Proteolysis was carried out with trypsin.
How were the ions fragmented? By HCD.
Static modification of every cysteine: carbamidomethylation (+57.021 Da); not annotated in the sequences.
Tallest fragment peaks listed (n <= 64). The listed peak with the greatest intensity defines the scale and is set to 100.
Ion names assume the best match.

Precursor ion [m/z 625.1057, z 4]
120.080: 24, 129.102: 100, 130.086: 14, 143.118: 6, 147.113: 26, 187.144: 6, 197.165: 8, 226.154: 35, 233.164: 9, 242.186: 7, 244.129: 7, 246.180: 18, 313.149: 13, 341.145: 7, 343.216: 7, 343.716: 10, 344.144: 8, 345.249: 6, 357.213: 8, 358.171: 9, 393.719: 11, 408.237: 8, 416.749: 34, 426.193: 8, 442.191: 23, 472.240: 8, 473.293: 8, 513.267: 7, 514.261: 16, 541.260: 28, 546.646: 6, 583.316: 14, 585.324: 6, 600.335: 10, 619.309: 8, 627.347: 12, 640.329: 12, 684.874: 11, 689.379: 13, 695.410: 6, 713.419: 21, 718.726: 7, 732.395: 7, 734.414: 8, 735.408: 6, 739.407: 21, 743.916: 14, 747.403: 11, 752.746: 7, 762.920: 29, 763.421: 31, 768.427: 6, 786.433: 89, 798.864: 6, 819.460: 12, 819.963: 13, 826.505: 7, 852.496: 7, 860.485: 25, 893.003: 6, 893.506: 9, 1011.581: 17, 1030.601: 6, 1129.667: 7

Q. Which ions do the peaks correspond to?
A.
147.113	y1+ +K
246.180	y2+ +V
345.249	y3+ +V
689.379	y6+ +SQE
786.433	y7+ +P
393.719	y7++
1011.581	y9+ +PK
684.874	y12++ +KDN
734.414	y13++ +V
762.920	y14++ +G
819.460	y15++ +L
546.646	y15+++
893.003	y16++ +F
752.746	y20+++
242.186	b2+ +KL
600.335	b5+ +KDD
713.419	b6+ +L
357.213	b6++
860.485	b7+ +F
1030.601	b9+ +LG
1129.667	b10+ +V
743.916	b13++ +KDN
129.102	y1-H2O+
130.086	y1-NH3+
585.324	y5-NH3+
768.427	y7-H2O+
583.316	b5-NH3+
695.410	b6-H2O+
735.408	b13-NH3++
226.154	internal PK
244.129	internal KD
313.149	internal PSQ
344.144	internal DDL
358.171	internal KDN
442.191	internal PSQE
472.240	internal LKDD
541.260	internal PSQEV
640.329	internal PSQEVV
120.080	imm. F
763.421	y14++ M+1
819.963	y15++ M+1
893.506	y16++ M+1

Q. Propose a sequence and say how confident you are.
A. KLKDDLFLGVKDNPKPSQEVVK
ID confidence: 99%
Other contenders: nothing close